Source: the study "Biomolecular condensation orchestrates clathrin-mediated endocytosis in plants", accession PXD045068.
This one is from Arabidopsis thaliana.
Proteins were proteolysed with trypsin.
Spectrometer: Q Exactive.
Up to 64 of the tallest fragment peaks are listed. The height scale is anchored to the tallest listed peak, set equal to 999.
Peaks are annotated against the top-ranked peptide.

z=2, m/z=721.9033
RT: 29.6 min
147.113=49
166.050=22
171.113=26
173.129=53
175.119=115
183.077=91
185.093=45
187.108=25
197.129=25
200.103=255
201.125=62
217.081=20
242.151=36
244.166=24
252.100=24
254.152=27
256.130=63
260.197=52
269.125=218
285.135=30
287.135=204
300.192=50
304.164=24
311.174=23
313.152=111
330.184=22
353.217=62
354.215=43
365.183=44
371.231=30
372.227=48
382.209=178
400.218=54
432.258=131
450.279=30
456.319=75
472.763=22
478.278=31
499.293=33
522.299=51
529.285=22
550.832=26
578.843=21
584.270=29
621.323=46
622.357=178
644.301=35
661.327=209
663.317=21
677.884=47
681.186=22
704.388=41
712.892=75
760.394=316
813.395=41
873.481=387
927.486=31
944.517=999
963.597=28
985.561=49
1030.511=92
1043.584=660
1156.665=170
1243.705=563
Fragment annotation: 175.12 -> y1 +R, 304.16 -> y2 +E, 432.26 -> y3 +K, 661.33 -> y5 +ND, 760.39 -> y6 +V, 873.48 -> y7 +L, 944.52 -> y8 +A, 472.76 -> y8^2+, 1043.58 -> y9 +V, 522.30 -> y9^2+, 1156.67 -> y10 +L, 578.84 -> y10^2+, 1243.71 -> y11 +S, 622.36 -> y11^2+, 200.10 -> b2 +AQ, 287.14 -> b3 +S, 400.22 -> b4 +L, 499.29 -> b5 +V, 644.30 -> y5-NH3, 927.49 -> y8-NH3, 183.08 -> b2-NH3, 269.13 -> b3-H2O, 382.21 -> b4-H2O, 372.23 -> a4, 712.89 -> p-H2O^2+, 171.11 -> internal VA, 173.13 -> internal SL-CO, 201.13 -> internal SL, 300.19 -> internal SLV, 371.23 -> internal SLVA
Candidate: AQSLVALVNDKER
Estimated confidence: 99%
Also possible: none
Mods: none
Formula: C61H107N19O21
Theoretical neutral mass: 1441.7889 Da
Cleavages seen: 10 of 12
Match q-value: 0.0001
Observed mass: 1441.792 Da